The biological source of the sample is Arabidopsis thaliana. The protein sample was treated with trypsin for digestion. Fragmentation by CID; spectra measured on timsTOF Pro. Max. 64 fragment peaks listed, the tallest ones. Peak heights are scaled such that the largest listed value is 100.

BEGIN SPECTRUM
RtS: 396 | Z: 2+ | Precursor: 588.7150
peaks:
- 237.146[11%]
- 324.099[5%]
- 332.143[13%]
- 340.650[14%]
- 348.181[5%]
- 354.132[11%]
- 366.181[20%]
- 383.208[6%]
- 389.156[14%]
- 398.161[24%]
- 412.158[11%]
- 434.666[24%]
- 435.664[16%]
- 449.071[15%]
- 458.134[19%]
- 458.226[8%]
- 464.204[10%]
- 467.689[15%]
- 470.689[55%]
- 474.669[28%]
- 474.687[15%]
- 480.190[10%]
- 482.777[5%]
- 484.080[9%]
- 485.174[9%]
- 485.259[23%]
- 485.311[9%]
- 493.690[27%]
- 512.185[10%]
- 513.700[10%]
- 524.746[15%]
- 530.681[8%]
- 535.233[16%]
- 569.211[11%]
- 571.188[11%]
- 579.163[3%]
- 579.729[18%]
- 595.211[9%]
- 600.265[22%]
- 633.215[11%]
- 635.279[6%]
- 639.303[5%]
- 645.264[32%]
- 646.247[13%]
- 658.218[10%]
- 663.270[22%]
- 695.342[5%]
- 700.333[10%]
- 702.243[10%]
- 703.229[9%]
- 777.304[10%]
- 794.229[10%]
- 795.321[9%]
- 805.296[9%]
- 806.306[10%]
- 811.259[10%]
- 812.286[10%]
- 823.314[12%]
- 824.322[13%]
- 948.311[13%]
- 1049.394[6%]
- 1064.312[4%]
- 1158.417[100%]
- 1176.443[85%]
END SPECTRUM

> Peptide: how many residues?
Residues: 9.

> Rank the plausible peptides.
EVHC(cam)HC(cam)YGD (99%)

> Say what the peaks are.
332.143 (b5^2) | 354.132 (y3) | 366.181 (b3) | 412.158 (b6^2) | 474.669 (y7^2) | 493.690 (b7^2) | 633.215 (y5-H2O) | 635.279 (a5) | 645.264 (b5-H2O) | 663.270 (b5) | 805.296 (b6-H2O) | 811.259 (y6) | 823.314 (b6) | 824.322 (b6+i) | 948.311 (y7)